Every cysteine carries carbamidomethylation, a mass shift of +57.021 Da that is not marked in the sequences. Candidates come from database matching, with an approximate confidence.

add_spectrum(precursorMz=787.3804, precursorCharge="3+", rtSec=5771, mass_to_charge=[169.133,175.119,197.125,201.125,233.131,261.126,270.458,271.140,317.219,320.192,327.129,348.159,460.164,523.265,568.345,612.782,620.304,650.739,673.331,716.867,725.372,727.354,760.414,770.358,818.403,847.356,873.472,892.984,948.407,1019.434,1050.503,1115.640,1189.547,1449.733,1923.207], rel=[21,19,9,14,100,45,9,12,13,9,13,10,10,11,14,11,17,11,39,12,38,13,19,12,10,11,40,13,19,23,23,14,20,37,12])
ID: M(ox)ISEFTWPNHDLPSDKEAVK [highly likely]
Modified residues: oxidation on M1; Elemental formula: C105H158N26O34S; Theoretical neutral mass: 2359.1154 Da; Error: +1.7 ppm; Matched intensity: 48%; Cleavages seen: 6 of 19; From protein: Unconventional myosin-Id (Myo1d, Q5SYD0); Residues: 641-660; Species: Mus musculus
Peak assignments: 317.22 (y3) | 873.47 (y8) | 1449.73 (y13) | 725.37 (y13++) | 818.40 (y14++) | 1050.50 (y18++) | 261.13 (b2) | 348.16 (b3) | 716.87 (y13-NH3++) | 233.13 (a2) | 201.13 (int. IS)

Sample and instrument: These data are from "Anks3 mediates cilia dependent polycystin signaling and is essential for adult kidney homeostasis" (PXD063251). The biological source of the sample is Mus musculus. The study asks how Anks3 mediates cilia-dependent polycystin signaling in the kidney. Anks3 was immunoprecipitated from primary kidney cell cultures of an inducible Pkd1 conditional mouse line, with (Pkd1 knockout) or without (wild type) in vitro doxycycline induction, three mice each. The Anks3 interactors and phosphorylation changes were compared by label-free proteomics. Conditions of this sample: strain: Pkd1 flox/flox; Pax8rtTA; TetOCre; material: primary kidney cell culture; extract: anti-Anks3 immunoprecipitate, 75 kDa gel band. The digesting enzyme was trypsin. Measured on Q Exactive Plus.